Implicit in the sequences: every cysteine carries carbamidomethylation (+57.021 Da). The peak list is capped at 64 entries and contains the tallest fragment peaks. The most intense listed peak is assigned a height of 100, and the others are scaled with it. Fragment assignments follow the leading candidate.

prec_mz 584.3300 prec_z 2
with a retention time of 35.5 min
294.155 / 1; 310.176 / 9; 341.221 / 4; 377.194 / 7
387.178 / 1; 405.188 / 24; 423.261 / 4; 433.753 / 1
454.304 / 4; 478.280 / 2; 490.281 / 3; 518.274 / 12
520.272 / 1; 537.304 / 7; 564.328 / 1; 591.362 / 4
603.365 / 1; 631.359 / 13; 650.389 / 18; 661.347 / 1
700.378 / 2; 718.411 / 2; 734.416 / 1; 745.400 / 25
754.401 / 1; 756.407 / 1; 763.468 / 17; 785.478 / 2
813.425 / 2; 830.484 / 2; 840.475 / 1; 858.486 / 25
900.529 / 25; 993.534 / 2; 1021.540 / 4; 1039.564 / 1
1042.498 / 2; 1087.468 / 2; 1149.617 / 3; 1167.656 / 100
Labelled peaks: y2 at 310.176; y3 at 423.261; y4 at 537.304; y5 at 650.389; y6 at 763.468; y7 at 900.529; b4 at 405.188; b5 at 518.274; b6 at 631.359; b7 at 745.400; b8 at 858.486; b9 at 1021.540; y4-NH3 at 520.272; b4-H2O at 387.178; b8-H2O at 840.475; a4 at 377.194; a5 at 490.281; a6 at 603.365; a8 at 830.484; precursor at 1167.656; IIN internal at 341.221; IINL internal at 454.304; HIIN internal at 478.280
Possible identities:
1. N[Ammonia-loss]GIHIINLYK, 0.70

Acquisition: The analysed material came from Flavobacterium johnsoniae. Membranes pelleted by ultracentrifugation, inner membrane solubilized with N-lauroylsarcosine; FASP trypsin digestion; nanoElute2 60 min gradient, C18 25 cm column; timsTOF Pro PASEF; PEAKS label-free quantification. The protein sample was treated with trypsin for digestion. Data were collected on timsTOF Pro.